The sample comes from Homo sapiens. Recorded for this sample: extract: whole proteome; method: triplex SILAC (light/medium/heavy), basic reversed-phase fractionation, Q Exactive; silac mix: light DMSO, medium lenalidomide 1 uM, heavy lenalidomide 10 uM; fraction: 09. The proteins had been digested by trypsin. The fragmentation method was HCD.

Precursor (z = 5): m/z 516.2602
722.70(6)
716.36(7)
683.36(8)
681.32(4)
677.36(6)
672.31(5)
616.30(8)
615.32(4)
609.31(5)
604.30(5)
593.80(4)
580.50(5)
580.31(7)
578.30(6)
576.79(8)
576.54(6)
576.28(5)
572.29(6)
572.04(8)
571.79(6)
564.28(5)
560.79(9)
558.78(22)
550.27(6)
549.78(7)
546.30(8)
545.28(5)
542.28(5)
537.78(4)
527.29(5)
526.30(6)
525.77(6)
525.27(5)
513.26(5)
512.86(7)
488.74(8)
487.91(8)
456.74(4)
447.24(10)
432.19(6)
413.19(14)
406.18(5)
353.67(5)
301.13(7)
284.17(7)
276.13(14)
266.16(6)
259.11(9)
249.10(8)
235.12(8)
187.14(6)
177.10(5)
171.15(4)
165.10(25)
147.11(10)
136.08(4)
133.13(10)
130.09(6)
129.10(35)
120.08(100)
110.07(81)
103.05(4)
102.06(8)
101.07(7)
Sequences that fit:
  FQHPSHELLKEN[Deamidated]GFTQHVYHK 0.99
Mods: deamidation on N12 | Molecular formula: C118H169N33O33 | Monoisotopic mass: 2576.2561 Da | Mass error: +3.3 ppm | Backbone bonds with an ion: 14 of 20 | From protein: La-related protein 1 (LARP1, Q6PKG0) | Protein's organism: Homo sapiens | Neutral mass: 2576.265 Da
Interpreted peaks:
* 101.07 = immonium Q
* 102.06 = immonium E
* 110.07 = immonium H
* 120.08 = immonium F
* 129.10 = y1-18
* 130.09 = y1-17
* 136.08 = immonium Y
* 147.11 = y1
* 235.12 = internal-HP
* 259.11 = b2-17
* 266.16 = y2-18
* 276.13 = b2
* 284.17 = y2
* 301.13 = internal-YH
* 413.19 = b3
* 432.19 = b7(2+)
* 447.24 = y3
* 456.74 = y7(2+)
* 487.91 = b12(3+)
* 488.74 = b8(2+)
* 512.86 = precursor-17(5+)
* 545.28 = b9(2+)
* 546.30 = y4
* 549.78 = y9-18(2+)
* 550.27 = y9-17(2+)
* 558.78 = y9(2+)
* 564.28 = internal-PSHEL
* 615.32 = y15(3+)
* 616.30 = y10(2+)
* 672.31 = y11-17(2+)
* 677.36 = internal-PSHELL
* 683.36 = y5